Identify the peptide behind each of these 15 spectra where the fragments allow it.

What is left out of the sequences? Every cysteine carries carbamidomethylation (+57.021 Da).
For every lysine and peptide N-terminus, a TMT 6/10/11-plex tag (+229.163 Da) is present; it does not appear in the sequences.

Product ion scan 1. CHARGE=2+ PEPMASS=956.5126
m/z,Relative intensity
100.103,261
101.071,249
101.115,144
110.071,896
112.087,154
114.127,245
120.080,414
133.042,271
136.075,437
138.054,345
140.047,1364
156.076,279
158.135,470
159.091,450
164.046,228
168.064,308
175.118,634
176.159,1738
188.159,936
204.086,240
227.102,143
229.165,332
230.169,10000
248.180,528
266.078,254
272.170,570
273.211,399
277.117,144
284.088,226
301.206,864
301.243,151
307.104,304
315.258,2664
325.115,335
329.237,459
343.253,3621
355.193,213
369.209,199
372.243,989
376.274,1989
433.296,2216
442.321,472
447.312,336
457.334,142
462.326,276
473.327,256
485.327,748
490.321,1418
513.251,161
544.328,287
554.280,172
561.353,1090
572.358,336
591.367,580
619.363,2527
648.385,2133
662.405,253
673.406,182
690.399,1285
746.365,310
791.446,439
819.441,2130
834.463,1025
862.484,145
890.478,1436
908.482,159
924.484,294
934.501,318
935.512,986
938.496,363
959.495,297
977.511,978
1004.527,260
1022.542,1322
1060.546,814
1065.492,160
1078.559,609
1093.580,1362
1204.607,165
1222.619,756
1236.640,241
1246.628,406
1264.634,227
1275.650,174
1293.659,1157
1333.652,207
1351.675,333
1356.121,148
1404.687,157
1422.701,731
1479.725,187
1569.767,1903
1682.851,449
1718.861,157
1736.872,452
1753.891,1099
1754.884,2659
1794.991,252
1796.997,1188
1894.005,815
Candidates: none found

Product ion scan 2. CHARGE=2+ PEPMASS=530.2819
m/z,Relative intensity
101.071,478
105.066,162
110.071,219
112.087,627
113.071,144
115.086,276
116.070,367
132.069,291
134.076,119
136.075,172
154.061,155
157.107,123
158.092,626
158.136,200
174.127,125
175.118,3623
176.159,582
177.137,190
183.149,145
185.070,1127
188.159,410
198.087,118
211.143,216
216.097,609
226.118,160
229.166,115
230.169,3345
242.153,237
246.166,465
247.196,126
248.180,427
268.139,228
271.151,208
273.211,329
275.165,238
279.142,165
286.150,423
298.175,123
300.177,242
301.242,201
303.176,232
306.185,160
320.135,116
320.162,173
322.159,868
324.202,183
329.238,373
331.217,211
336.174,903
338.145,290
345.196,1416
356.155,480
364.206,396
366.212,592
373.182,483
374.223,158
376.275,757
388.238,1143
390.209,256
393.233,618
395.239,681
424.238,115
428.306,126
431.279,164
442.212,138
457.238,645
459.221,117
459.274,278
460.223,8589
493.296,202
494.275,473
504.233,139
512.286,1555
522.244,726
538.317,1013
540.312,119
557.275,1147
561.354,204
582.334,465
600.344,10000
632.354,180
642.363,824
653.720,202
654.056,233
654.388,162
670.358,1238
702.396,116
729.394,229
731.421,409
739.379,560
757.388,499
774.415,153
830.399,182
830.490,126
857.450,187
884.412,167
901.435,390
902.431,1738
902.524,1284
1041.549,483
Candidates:
1. DDPLSQR [0.80]
Assigned peaks: {"Imm-Q": 101.071, "Imm-R-NH3": 112.087, "y1-H2O": 157.107, "y1-NH3": 158.092, "y1": 175.118, "int PL-CO": 183.149, "int SQ-H2O": 198.087, "int PL": 211.143, "int SQ": 216.097, "tag ion": 230.169, "y2-NH3": 286.150, "int PLS": 298.175, "y2": 303.176, "b1": 345.196, "y3-NH3": 373.182, "y3": 390.209, "b2-H2O": 442.212, "b2": 460.223, "b3": 557.275, "y5-H2O": 582.334, "y5": 600.344, "a4": 642.363, "b4": 670.358, "a5": 729.394, "b5-H2O": 739.379, "b5": 757.388}

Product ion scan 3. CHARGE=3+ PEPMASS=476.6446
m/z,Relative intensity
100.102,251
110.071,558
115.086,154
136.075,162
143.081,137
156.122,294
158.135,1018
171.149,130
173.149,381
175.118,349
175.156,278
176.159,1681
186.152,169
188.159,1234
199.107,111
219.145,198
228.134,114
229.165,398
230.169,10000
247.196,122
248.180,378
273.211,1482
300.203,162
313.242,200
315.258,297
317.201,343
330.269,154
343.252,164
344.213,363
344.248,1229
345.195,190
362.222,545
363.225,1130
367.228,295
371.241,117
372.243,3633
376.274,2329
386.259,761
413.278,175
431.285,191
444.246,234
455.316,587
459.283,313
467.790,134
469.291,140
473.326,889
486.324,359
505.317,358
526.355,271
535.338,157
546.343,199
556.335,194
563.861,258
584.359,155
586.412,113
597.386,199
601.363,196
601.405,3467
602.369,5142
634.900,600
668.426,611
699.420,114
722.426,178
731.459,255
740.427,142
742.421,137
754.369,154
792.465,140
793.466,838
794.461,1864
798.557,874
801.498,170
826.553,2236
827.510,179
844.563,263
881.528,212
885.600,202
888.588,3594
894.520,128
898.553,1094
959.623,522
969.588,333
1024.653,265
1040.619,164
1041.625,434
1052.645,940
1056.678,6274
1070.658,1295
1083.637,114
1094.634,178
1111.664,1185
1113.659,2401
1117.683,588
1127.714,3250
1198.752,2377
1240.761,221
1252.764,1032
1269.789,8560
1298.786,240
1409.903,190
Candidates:
1. AAPKPEK [0.90]
Assigned peaks: {"tag ion": 230.169, "a1": 273.211, "a2": 344.248, "b2": 372.243, "y1": 376.274, "b3": 469.291, "y2": 505.317, "int APK": 526.355, "y3-H2O": 584.359, "y3": 602.369, "a4": 798.557, "b4": 826.553, "y4": 959.623, "a6": 1024.653, "b6": 1052.645, "y5": 1056.678, "y6": 1127.714}

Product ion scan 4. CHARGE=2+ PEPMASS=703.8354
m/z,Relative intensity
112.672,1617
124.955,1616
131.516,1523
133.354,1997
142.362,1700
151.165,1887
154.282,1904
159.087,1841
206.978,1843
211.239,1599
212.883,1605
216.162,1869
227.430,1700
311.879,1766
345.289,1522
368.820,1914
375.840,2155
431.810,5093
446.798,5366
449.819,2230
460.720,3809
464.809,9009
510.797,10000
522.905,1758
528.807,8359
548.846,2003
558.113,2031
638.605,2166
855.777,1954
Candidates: not identified

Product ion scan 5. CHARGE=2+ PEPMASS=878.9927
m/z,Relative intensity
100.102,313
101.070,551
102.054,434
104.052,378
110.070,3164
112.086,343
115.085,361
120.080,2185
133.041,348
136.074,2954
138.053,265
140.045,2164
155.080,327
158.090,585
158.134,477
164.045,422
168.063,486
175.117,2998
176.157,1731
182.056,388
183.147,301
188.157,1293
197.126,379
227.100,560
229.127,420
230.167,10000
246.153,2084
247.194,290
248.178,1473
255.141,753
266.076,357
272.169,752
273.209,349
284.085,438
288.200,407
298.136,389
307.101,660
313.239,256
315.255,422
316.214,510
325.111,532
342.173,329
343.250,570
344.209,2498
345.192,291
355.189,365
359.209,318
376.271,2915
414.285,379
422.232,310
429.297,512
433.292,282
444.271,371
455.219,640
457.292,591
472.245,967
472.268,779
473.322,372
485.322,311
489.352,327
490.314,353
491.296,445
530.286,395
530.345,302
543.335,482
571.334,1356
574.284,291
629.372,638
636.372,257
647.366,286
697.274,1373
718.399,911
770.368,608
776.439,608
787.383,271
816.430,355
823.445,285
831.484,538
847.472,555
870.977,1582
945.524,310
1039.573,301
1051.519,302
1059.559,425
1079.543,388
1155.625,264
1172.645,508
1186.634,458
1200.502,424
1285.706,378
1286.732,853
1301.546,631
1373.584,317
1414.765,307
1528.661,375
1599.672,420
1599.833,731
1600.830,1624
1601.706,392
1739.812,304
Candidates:
1. NQVFLNNLIPEAR [0.99]
Assigned peaks: {"Imm-Q": 101.070, "Imm-E": 102.054, "Imm-R-NH3": 112.086, "Imm-F": 120.080, "y1-NH3": 158.090, "y1": 175.117, "y2-NH3": 229.127, "tag ion": 230.167, "y2": 246.153, "int PEA": 298.136, "a1": 316.214, "int LNN": 342.173, "b1": 344.209, "a2": 444.271, "y4-NH3": 455.219, "y4": 472.245, "b2": 472.268, "a3": 543.335, "b3": 571.334, "b4": 718.399, "b5": 831.484, "b6": 945.524, "y9": 1039.573, "b7": 1059.559, "b8-NH3": 1155.625, "b8": 1172.645, "y10": 1186.634, "y11": 1285.706}

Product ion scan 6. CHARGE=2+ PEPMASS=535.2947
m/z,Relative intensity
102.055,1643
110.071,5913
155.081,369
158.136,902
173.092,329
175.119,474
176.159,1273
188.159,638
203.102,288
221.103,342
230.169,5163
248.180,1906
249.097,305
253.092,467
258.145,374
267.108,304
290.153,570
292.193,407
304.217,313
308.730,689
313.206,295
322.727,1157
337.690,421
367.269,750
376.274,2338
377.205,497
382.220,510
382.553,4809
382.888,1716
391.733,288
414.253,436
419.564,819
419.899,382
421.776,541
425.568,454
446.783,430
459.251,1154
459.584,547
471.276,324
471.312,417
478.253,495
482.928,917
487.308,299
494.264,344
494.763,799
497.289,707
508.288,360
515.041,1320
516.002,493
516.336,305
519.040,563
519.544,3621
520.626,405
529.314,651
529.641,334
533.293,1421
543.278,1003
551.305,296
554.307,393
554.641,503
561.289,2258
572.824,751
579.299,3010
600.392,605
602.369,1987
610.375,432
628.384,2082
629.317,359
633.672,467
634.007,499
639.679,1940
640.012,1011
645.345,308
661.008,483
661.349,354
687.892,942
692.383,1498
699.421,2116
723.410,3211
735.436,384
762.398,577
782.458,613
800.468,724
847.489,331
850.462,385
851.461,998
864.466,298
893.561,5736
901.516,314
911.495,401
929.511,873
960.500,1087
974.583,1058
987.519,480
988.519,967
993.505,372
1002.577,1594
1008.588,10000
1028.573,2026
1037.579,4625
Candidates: unassigned

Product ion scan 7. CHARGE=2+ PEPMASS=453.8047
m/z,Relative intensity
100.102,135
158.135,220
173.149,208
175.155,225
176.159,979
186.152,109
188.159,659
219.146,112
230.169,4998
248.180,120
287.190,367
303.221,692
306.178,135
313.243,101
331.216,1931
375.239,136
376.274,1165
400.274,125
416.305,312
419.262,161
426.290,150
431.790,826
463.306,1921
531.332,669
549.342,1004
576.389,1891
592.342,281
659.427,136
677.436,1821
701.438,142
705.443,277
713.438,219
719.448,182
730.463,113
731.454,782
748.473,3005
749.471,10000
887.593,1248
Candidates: none found

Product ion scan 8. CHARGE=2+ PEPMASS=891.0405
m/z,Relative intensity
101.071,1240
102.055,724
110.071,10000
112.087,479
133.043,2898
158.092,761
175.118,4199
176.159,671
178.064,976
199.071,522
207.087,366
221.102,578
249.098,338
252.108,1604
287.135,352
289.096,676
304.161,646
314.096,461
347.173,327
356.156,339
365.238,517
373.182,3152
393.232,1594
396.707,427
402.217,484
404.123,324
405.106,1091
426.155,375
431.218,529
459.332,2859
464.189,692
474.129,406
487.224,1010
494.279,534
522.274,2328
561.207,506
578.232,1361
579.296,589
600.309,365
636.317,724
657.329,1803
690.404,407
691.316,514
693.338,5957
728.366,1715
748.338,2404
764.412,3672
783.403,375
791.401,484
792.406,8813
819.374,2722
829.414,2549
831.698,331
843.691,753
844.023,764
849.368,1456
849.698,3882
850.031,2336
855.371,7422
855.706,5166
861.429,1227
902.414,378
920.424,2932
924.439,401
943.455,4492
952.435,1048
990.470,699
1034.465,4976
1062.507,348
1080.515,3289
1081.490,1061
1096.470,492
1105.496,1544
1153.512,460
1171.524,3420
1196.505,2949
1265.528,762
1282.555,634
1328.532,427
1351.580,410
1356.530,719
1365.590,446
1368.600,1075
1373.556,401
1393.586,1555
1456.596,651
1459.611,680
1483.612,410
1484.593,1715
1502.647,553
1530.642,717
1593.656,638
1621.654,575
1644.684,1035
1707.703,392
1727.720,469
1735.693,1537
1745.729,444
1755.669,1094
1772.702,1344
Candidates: none found

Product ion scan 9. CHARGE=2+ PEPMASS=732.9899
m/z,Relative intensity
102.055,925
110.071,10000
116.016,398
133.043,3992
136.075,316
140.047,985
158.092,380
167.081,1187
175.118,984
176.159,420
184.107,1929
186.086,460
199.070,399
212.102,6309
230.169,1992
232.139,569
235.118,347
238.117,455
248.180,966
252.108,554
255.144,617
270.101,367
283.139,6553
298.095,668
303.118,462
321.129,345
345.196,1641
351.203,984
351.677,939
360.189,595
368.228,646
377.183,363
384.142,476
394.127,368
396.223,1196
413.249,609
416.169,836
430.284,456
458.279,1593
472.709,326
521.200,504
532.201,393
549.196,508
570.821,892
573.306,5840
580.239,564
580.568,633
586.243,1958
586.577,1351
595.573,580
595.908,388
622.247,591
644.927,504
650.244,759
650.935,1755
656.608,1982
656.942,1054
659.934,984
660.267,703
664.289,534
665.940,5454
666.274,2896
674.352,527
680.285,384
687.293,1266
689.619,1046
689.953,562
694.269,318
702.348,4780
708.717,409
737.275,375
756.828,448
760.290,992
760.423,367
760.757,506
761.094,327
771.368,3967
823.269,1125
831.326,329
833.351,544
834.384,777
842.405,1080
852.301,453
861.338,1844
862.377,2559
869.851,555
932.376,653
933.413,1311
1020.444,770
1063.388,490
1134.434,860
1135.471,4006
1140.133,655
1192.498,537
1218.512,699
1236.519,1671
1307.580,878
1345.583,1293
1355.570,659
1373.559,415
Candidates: not identified

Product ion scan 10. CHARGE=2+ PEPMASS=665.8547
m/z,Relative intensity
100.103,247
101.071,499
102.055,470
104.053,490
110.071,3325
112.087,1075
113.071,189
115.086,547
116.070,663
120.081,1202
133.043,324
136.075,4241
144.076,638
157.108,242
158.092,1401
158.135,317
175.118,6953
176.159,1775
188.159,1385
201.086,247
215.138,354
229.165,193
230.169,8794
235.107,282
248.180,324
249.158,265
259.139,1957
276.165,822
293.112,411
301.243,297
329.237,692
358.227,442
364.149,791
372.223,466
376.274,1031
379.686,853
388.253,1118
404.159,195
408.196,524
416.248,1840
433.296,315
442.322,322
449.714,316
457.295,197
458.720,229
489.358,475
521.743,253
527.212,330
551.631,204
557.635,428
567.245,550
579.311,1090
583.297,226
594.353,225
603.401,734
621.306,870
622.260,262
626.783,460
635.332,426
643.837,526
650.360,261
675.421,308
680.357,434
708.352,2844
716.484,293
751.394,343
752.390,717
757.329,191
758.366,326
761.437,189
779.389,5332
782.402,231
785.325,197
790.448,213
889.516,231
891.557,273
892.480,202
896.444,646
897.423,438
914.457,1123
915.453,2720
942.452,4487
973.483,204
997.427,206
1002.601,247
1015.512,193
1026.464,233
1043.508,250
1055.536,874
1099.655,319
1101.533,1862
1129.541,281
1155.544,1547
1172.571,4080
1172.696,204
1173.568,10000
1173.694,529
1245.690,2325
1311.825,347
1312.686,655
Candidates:
1. WYEAYITR [0.90]
Assigned peaks: {"Imm-E": 102.055, "Imm-R-NH3": 112.087, "Imm-Y": 136.075, "y1-H2O": 157.108, "y1-NH3": 158.092, "y1": 175.118, "tag ion": 230.169, "y2-NH3": 259.139, "y2": 276.165, "int YEA": 364.149, "y3-NH3": 372.223, "a1": 388.253, "b1": 416.248, "y7-NH3++": 449.714, "int YEAY": 527.212, "b2": 579.311, "a3": 680.357, "b3": 708.352, "a4": 751.394, "y6": 752.390, "b4": 779.389, "a5": 914.457, "y7": 915.453, "b5": 942.452, "b6": 1055.536}

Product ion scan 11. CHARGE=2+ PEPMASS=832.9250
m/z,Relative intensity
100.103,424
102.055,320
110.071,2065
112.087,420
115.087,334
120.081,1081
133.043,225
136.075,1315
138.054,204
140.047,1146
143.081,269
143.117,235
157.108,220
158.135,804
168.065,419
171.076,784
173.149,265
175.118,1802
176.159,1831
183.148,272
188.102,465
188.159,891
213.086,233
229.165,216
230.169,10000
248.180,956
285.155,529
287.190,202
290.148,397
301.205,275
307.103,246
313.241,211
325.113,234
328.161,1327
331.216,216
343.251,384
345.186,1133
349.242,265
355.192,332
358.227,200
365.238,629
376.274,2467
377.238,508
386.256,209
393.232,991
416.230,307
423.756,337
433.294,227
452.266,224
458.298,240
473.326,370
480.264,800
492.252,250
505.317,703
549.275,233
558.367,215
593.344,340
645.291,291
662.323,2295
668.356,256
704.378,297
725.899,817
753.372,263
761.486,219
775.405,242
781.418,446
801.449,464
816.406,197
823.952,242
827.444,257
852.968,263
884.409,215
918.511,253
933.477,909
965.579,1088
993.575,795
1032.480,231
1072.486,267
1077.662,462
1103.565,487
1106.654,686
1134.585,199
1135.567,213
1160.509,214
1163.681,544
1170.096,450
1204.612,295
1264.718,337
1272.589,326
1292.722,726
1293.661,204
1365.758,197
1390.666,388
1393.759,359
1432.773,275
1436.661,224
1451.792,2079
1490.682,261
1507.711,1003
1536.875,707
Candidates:
1. YSICMFEEK [0.75]
Assigned peaks: {"Imm-E": 102.055, "Imm-F": 120.081, "Imm-C(cam)": 133.043, "Imm-Y": 136.075, "tag ion": 230.169, "a1": 365.238, "y1": 376.274, "b1": 393.232, "a2": 452.266, "b2": 480.264, "y2": 505.317, "b3": 593.344, "b4": 753.372, "y4": 781.418, "b5": 884.409, "y6": 1072.486, "b7": 1160.509, "y8": 1272.589}

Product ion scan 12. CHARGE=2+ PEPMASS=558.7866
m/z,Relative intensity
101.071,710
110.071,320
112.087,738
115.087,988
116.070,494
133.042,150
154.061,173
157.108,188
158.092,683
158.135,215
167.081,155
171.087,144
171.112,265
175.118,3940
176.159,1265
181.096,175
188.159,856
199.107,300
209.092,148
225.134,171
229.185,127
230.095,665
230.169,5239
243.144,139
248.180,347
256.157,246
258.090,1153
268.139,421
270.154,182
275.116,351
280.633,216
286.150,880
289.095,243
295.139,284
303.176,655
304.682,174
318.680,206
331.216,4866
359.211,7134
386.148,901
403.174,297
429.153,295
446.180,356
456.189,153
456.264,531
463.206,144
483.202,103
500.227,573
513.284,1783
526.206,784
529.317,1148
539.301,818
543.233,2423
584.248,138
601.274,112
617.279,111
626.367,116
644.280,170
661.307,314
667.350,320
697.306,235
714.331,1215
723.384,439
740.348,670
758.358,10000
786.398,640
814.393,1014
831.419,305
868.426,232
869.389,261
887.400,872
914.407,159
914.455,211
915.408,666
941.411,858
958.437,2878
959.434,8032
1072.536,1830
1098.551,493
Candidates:
1. EPTPCQR [0.90]
Assigned peaks: {"Imm-Q": 101.071, "Imm-R-NH3": 112.087, "Imm-C(cam)": 133.042, "y1-H2O": 157.108, "y1-NH3": 158.092, "int PT-CO": 171.112, "y1": 175.118, "int PT-H2O": 181.096, "int PT": 199.107, "int PC-CO": 230.095, "tag ion": 230.169, "int PC": 258.090, "y4++": 280.633, "y2-NH3": 286.150, "int CQ": 289.095, "y2": 303.176, "a1": 331.216, "b1": 359.211, "int PCQ": 386.148, "y3-NH3": 446.180, "int PTPC": 456.189, "b2": 456.264, "y3": 463.206, "a3": 529.317, "b3-H2O": 539.301, "y4-NH3": 543.233, "int PTPCQ": 584.248, "y5-NH3": 644.280, "y5": 661.307, "y6-H2O": 740.348, "y6": 758.358, "a5": 786.398, "b5": 814.393}

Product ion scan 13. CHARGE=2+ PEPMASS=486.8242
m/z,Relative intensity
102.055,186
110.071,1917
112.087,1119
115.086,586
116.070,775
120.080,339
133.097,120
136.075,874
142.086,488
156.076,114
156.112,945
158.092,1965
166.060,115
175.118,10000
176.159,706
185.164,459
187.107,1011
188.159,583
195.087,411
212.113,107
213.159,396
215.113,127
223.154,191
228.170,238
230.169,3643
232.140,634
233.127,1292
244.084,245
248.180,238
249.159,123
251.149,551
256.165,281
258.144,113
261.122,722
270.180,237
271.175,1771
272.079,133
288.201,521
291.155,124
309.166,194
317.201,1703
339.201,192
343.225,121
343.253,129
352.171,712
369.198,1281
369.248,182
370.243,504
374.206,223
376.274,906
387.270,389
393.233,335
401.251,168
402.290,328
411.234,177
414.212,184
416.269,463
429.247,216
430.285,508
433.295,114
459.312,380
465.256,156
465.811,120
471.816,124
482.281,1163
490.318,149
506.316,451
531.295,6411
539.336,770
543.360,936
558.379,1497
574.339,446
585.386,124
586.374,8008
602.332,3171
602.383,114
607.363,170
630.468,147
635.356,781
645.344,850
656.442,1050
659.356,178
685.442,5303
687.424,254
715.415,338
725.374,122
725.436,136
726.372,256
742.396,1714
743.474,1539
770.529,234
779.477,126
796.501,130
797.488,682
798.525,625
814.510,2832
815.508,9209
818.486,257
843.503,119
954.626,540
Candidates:
1. SLGVVLR [0.40]
Assigned peaks: {"Imm-R-NH3": 112.087, "y1-NH3": 158.092, "y1": 175.118, "tag ion": 230.169, "int GVV": 256.165, "int LGV": 270.180, "y2-NH3": 271.175, "y2": 288.201, "b1": 317.201, "int LGVV": 369.248, "y3-NH3": 370.243, "y3": 387.270, "a2": 402.290, "b2": 430.285, "a3": 459.312, "y5": 543.360, "a4": 558.379, "b4": 586.374, "y6": 656.442, "b5": 685.442, "a6": 770.529, "b6": 798.525}

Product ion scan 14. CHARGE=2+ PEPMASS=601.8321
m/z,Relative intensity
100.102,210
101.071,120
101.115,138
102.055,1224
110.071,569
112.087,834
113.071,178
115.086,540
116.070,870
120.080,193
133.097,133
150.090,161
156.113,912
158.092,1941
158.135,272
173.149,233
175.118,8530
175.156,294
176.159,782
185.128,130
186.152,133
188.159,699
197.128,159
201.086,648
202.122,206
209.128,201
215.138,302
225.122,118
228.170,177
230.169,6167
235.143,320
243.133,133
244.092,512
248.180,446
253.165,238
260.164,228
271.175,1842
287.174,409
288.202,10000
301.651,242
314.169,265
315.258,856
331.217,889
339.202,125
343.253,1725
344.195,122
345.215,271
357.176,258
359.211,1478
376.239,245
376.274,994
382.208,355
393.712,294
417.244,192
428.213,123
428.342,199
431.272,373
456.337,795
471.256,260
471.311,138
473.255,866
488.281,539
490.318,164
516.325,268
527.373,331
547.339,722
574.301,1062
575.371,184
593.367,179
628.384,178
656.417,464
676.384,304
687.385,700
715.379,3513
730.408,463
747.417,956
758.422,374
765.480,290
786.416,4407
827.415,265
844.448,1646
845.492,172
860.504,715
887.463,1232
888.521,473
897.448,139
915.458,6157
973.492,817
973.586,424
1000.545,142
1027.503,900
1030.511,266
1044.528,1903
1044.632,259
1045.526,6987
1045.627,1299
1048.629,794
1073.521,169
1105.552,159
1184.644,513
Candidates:
1. ENEIAELR [0.85]
Assigned peaks: {"Imm-E": 102.055, "Imm-R-NH3": 112.087, "y1-NH3": 158.092, "y1": 175.118, "int IA": 185.128, "int AE": 201.086, "int EI-CO": 215.138, "int EI-H2O": 225.122, "tag ion": 230.169, "int EI": 243.133, "int NE": 244.092, "y2-NH3": 271.175, "y2": 288.202, "int EIA": 314.169, "a1": 331.217, "int NEI": 357.176, "b1": 359.211, "y3": 417.244, "int NEIA": 428.213, "y4-NH3": 471.256, "b2": 473.255, "y4": 488.281, "a3": 574.301, "a4": 687.385, "b4": 715.379, "y6": 730.408, "a5": 758.422, "b5": 786.416, "y7-NH3": 827.415, "y7": 844.448, "a6": 887.463, "b6-H2O": 897.448, "b6": 915.458}

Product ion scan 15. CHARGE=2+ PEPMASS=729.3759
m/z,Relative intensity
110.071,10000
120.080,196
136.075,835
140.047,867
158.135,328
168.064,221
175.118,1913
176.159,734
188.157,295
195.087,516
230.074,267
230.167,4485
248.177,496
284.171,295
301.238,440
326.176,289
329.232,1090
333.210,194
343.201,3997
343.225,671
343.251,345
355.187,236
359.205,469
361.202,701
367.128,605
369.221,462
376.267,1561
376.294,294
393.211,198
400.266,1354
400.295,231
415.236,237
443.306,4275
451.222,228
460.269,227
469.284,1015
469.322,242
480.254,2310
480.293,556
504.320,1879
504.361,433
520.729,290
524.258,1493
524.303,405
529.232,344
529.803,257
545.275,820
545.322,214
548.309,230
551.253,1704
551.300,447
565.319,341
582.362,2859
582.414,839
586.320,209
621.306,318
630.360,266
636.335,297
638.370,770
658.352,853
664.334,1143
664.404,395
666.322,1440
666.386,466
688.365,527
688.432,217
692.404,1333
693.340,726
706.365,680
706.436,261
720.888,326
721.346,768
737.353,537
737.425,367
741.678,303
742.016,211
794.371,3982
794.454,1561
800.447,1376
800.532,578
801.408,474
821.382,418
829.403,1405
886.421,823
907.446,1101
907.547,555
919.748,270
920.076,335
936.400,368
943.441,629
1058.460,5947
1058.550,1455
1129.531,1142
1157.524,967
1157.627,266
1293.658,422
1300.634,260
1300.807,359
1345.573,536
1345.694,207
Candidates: no reliable match

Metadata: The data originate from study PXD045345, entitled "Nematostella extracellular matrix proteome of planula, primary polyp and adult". The biological source of the sample is Nematostella vectensis. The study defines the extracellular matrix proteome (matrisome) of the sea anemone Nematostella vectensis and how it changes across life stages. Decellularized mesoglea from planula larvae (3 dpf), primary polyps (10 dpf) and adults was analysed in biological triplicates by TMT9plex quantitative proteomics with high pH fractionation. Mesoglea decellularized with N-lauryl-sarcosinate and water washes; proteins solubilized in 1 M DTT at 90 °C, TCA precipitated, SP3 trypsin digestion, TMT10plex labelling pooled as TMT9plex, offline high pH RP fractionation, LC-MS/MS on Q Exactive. The peptides come from proteins digested with trypsin. Spectra were acquired on Q Exactive.